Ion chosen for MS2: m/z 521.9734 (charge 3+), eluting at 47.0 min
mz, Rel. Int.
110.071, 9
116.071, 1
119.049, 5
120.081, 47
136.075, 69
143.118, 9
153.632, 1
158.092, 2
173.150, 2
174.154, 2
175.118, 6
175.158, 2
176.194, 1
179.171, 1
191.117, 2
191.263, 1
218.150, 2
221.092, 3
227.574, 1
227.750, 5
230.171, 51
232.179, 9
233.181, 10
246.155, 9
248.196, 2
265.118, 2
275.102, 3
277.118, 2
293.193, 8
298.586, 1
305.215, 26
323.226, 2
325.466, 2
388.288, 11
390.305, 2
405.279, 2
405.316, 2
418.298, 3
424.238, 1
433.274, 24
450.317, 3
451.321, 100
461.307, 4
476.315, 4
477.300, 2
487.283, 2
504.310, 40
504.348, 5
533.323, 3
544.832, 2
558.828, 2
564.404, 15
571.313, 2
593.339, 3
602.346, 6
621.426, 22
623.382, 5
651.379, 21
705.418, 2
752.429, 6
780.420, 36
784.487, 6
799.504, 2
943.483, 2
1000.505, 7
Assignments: y1 (451.321), y2 (564.404), y3 (621.426), y4 (784.487), b1 (433.274), b2 (504.310), b3 (651.379), b4 (780.420), b5 (943.483), b6 (1000.505), b2-NH3 (487.283), a1 (405.279), a2 (476.315), a3 (623.382), a4 (752.429), int(YG) (221.092), int(FE) (277.118), Imm-F (120.081), Imm-Y (136.075), whole tag (305.215)
Match: [TMTpro]-QAFEYGIK[TMTpro] (0.99)
Modifications: a TMTpro tag on the N-terminus and a TMTpro tag on K8; Chemical formula: C61[13C]14H116N12[15N]4O19; Calculated monoisotopic mass: 1562.8954 Da; Intensity explained: 68%; Bond coverage: 7 of 7; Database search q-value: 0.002; Organism: Homo sapiens; Precursor neutral mass: 1562.898 Da; Order not shown by the fragments: none

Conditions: The sample comes from Homo sapiens. Sample conditions: material: cells. Protein cleavage by trypsin. The spectra were recorded with HCD fragmentation.